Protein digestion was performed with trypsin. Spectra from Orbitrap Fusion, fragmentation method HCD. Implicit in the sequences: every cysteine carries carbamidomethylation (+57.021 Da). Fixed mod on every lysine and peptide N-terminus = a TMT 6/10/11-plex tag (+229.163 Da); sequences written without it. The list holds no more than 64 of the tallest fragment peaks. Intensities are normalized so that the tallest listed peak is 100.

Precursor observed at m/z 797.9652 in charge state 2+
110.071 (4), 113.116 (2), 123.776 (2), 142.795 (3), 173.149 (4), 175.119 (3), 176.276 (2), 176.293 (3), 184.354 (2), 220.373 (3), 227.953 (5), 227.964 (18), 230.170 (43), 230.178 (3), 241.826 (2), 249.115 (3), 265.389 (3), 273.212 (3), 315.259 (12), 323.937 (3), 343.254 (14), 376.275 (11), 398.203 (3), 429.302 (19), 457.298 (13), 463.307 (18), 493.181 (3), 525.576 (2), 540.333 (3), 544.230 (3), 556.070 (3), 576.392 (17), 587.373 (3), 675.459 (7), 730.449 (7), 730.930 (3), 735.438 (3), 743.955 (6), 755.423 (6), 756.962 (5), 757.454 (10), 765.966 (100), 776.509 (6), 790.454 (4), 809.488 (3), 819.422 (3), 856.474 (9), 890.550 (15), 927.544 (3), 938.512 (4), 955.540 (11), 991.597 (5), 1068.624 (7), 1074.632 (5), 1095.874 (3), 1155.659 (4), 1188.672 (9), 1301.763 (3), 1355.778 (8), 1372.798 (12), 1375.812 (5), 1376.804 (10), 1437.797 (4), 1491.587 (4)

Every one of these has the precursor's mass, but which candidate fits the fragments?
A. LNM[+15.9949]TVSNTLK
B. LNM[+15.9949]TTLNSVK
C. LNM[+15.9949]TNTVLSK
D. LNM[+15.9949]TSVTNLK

C; LNM[+15.9949]TNTVLSK. The matched b and y ions number 5 for A, 5 for B, 10 for C and 5 for D.

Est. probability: 99%
Peak assignments: y1 (376.28) | y2 (463.31) | y3 (576.39) | y4 (675.46) | y5 (776.51) | y6 (890.55) | y7 (991.60) | b1 (343.25) | b2 (457.30) | b5 (819.42) | y8-CH4SO (1074.63) | y9-CH4SO (1188.67) | b3-CH4SO (540.33) | b5-CH4SO (755.42) | b6-CH4SO (856.47) | b7-CH4SO (955.54) | b8-CH4SO (1068.62) | b9-CH4SO (1155.66) | a1 (315.26) | a2 (429.30) | p-CH4SO 2+ (765.97) | cleaved tag (230.17)